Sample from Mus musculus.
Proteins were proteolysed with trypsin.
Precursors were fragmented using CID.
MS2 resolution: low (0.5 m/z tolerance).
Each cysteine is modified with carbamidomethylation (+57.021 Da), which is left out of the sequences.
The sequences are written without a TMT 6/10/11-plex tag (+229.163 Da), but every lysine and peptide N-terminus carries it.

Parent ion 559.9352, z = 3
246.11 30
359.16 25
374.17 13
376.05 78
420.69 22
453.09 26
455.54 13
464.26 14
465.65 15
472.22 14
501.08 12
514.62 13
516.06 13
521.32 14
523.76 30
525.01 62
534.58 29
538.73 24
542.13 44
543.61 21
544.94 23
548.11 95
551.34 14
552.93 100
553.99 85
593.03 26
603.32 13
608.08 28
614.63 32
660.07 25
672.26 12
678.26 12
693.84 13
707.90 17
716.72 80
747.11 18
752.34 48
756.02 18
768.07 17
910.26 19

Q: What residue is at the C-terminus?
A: It is arginine (R).

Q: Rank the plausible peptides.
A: {"YQSCYDCILAR": "almost certain"}

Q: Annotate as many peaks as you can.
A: b9++ at 716.72 | b10++ at 752.34 | b6++ at 523.76 | y2 at 246.11 | b3 at 608.08 | y3 at 359.16 | b8++ at 660.07 | y7 at 910.26 | y6 at 747.11 | b4 at 768.07 | y4 at 472.22 | b6-H2O++ at 514.62 | y6++ at 374.17 | y7++ at 455.54